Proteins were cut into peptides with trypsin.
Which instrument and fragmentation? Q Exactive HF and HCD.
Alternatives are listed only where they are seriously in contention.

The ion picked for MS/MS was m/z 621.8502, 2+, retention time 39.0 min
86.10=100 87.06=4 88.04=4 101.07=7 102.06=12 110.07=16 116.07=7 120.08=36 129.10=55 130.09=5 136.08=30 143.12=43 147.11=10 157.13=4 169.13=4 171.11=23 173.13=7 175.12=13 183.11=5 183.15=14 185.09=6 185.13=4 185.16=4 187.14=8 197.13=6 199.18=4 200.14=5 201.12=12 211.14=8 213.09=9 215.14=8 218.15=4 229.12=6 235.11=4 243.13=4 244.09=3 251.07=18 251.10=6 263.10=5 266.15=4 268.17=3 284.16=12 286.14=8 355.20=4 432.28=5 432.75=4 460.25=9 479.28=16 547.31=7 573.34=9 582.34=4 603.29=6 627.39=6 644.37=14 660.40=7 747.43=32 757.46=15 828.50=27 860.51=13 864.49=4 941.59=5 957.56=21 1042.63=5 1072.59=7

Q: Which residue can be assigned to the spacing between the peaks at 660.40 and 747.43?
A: Subtraction gives 87.03, which matches the residue mass of serine (S) (87.03).

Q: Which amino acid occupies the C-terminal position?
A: The residue is lysine (K).

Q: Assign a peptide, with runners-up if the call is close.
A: GIDPLSLDTLAK - 99%

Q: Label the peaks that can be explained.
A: 86.10 is immonium L/I, 129.10 is y1-H2O, 143.12 is a2, 747.43 is y7, 171.11 is b2, 957.56 is y9, 479.28 is y9^2, 183.15 is int. PL-CO, 860.51 is y8, 201.12 is y2-NH3, 147.11 is y1, 213.09 is int. DP, 215.14 is int. TL, 187.14 is int. TL-CO, 286.14 is b3, 211.14 is int. PL, 1072.59 is y10, 547.31 is y5, 660.40 is y6, 197.13 is int. TL-H2O, 185.09 is int. DP-CO, 229.12 is int. ID, 130.09 is y1-NH3, 432.28 is y4, 200.14 is y2-H2O, 218.15 is y2, 88.04 is immonium D, 185.13 is int. LA, 157.13 is int. LA-CO

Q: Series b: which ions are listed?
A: b2 and b3.

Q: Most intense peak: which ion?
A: The ion at m/z 86.10 is immonium L/I, corresponding to the immonium ion of leucine or isoleucine.